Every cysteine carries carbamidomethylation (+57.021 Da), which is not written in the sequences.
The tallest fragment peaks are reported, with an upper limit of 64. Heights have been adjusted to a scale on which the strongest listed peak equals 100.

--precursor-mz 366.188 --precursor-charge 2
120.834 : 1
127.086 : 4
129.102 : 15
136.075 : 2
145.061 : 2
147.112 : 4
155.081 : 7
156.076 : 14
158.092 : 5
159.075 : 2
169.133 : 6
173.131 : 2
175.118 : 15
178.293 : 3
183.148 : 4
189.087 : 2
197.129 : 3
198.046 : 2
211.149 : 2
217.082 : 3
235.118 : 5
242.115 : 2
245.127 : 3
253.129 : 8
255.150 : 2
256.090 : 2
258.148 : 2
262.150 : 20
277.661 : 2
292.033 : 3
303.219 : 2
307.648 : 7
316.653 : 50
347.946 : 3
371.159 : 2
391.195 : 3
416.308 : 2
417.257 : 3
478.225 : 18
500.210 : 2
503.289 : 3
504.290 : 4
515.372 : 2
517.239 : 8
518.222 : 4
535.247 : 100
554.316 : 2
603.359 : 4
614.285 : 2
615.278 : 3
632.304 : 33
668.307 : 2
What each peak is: y1 +R 175.118 | y2 +S 262.150 | y3 +E 391.195 | y4 +S 478.225 | y5 +G 535.247 | y6 +P 632.304 | y6^2 316.653 | b2 +VP 197.129 | y1-17 158.092 | y2-17 245.127 | y5-18 517.239 | y5-17 518.222 | y6-18 614.285 | y6-17 615.278 | y6-18^2 307.648 | a2 169.133 | PG-28 internal 127.086 | GS internal 145.061 | PG internal 155.081 | SE-28 internal 189.087 | SE internal 217.082 | PGS internal 242.115 | PGSE internal 371.159
Rank 1: VPGSESR
Confidence: very high, 99%
Modifications: none | Monoisotopic mass: 730.3610 Da | Matched intensity: 75% | Cleavages seen: 6 of 6 | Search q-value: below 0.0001 | Protein match: Transport and Golgi organization protein 1 homolog (Mia3, Q8BI84) | Protein positions: 243-249 | Order taken from the database: none

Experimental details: Species sampled: Mus musculus. Recorded for this sample: material: liver; extract: carbamyl-lysine peptide immunoenrichment. Digest: trypsin. Note that the data were acquired on Orbitrap Fusion Lumos with HCD fragmentation.